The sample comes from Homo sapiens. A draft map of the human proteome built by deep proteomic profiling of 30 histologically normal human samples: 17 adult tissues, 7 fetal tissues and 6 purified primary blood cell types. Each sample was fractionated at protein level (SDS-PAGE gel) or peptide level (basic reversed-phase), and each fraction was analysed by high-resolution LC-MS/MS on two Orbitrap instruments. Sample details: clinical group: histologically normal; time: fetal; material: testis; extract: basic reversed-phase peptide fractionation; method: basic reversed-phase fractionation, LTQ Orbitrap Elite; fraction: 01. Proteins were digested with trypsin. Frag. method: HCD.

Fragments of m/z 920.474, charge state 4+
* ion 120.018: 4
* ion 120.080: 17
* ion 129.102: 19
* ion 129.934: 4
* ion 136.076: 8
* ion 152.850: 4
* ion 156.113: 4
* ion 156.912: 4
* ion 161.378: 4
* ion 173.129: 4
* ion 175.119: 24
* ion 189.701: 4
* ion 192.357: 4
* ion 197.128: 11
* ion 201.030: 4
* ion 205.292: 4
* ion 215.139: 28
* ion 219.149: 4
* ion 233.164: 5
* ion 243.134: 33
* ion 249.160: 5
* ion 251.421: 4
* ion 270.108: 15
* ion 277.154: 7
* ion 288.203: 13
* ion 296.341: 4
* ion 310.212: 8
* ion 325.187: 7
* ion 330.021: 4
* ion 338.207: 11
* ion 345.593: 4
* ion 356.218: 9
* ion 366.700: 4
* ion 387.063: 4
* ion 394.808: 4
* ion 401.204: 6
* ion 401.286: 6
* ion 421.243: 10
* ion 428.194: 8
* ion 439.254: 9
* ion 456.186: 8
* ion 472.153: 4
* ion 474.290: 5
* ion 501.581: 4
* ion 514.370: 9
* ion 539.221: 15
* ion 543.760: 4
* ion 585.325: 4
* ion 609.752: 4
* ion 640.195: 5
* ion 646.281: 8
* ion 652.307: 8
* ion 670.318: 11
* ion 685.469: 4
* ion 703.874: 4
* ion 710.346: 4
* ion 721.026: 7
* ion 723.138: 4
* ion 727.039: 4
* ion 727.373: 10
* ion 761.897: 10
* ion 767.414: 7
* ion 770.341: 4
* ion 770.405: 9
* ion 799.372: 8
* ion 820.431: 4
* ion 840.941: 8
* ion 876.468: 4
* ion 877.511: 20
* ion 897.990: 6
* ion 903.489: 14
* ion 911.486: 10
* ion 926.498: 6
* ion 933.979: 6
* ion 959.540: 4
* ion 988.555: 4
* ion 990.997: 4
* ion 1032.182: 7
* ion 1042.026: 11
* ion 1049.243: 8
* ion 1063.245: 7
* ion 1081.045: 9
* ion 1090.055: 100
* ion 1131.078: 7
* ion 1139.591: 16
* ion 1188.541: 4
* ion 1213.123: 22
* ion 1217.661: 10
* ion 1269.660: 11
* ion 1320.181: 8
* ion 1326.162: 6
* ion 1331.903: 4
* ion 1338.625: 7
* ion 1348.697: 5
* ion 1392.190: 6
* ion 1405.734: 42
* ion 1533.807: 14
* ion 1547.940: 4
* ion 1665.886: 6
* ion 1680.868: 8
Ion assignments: 175.119 y1 +R | 288.203 y2 +I | 401.286 y3 +L | 514.370 y4 +I | 1217.661 y10 | 1348.697 y11 +M | 1405.734 y12 +G | 1533.807 y13 +K | 767.414 y13(2+) | 1680.868 y14 +F | 840.941 y14(2+) | 876.468 y15(2+) +A | 933.979 y16(2+) +D | 990.997 y17(2+) +N | 1090.055 y19(2+) +PT | 727.039 y19(3+) | 1139.591 y20(2+) +V | 1213.123 y21(2+) +F | 1269.660 y22(2+) +L | 1320.181 y23(2+) +T | 1032.182 y27(3+) | 243.134 b2 +EL | 356.218 b3 +L | 585.325 b5 +TQ | 1081.045 y19-H2O(2+) | 1131.078 y20-NH3(2+) | 338.207 b3-H2O | 439.254 b4-H2O | 215.139 a2 | 197.128 int. VP | 270.108 int. PGD | 456.186 int. PGDW | 646.281 int. PTNDAF | 670.318 int. PGDWTL | 120.080 immonium F | 727.373 y19(3+) M+1
Possible sequences:
1. ELLTQPGDWTLFVPTNDAFKGMTSEEKEILIR (prob. 99%)
Elemental formula: C166H260N40O52S
Monoisotopic mass: 3677.8651 Da
Measured neutral mass: 3677.867 Da
Stretches of unproven order: E1-L2, T4-Q5, P6-W9, P14-T15, T23-E28